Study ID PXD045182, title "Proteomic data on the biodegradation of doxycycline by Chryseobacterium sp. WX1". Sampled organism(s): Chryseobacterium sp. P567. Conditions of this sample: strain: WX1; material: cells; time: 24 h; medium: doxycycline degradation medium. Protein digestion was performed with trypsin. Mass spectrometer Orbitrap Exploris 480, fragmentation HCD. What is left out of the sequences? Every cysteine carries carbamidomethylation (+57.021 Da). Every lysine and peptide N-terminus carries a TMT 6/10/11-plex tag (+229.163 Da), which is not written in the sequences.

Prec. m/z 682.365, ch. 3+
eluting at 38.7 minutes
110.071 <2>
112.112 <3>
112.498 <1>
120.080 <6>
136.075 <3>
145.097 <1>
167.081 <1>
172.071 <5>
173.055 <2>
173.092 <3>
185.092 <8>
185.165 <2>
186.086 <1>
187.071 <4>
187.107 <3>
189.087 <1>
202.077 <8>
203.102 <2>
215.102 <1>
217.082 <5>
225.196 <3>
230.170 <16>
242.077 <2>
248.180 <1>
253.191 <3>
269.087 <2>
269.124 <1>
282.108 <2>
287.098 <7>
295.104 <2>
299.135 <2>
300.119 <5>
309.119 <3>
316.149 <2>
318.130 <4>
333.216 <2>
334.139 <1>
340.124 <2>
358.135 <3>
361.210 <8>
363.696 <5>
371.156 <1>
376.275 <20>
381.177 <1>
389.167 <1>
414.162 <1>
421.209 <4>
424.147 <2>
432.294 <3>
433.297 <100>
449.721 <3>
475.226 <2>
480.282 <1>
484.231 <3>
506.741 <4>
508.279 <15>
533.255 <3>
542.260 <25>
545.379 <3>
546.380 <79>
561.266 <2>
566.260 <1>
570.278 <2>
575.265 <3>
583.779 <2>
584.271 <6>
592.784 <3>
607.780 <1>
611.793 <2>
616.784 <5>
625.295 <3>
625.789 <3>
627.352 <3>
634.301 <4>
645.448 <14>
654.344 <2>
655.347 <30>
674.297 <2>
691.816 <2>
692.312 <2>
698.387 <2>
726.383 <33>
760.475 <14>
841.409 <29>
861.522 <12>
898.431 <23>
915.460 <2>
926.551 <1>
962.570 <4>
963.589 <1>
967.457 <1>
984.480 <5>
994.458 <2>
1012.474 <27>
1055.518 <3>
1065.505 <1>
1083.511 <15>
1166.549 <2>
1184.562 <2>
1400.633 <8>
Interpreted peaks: 376.28 (y1) | 433.30 (y2) | 546.38 (y3) | 645.45 (y4) | 760.48 (y5) | 861.52 (y6) | 962.57 (y7) | 361.21 (b1) | 508.28 (b2) | 655.35 (b3) | 726.38 (b4) | 841.41 (b5) | 898.43 (b6) | 1012.47 (b7) | 1083.51 (b8) | 1184.56 (b9) | 1400.63 (b11) | 994.46 (b7-H2O) | 1065.51 (b8-H2O) | 1166.55 (b9-H2O) | 333.22 (a1) | 480.28 (a2) | 627.35 (a3) | 698.39 (a4) | 984.48 (a7) | 1055.52 (a8) | 145.10 (internal-AT-CO) | 172.07 (internal-GN) | 173.06 (internal-N[Deamidated]G) | 173.09 (internal-AT) | 185.09 (internal-TT-H2O) | 186.09 (internal-NA) | 187.07 (internal-AN[Deamidated]) | 187.11 (internal-DV-CO) | 189.09 (internal-TD-CO) | 203.10 (internal-TT) | 215.10 (internal-DV) | 217.08 (internal-TD) | 287.10 (internal-N[Deamidated]GN) | 300.12 (internal-TTD-H2O) | 316.15 (internal-TDV) | 318.13 (internal-TTD) | 334.14 (internal-FAN[Deamidated]) | 358.14 (internal-AN[Deamidated]GN) | 389.17 (internal-ATTD) | 120.08 (Imm-F) | 230.17 (tag ion)
Putative peptide: MFFAN[Deamidated]GNATTDVIGK, very strong
PTMs: deamidation on N5
Chemical formula: C86[13C]8H147N19[15N]2O27S
Theoretical neutral mass: 2044.0705 Da
Bond coverage: 14 of 14
Measured neutral mass: 2044.073 Da